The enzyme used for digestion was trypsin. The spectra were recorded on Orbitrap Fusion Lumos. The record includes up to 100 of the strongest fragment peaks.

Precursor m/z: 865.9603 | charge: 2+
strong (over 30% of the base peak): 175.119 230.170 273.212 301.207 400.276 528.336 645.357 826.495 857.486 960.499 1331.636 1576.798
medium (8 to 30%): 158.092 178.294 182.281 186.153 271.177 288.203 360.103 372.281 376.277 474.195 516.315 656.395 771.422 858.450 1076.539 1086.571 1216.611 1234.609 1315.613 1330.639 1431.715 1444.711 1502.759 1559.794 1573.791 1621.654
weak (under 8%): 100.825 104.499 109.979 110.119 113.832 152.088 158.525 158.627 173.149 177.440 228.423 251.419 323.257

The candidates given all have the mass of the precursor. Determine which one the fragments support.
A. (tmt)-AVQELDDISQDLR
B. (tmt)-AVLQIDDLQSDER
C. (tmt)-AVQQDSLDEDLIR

C, that is, (tmt)-AVQQDSLDEDLIR.

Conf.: 0.99
Annotation: y1-NH3 = 158.092 | y1 = 175.119 | tag ion = 230.170 | y2-NH3 = 271.177 | a1 = 273.212 | y2 = 288.203 | b1 = 301.207 | DED internal = 360.103 | a2 = 372.281 | b2 = 400.276 | y4 = 516.315 | b3 = 528.336 | y5 = 645.357 | b4 = 656.395 | b5 = 771.422 | b6 = 858.450 | y8 = 960.499 | b8 = 1086.571 | b10 = 1330.639 | y11 = 1331.636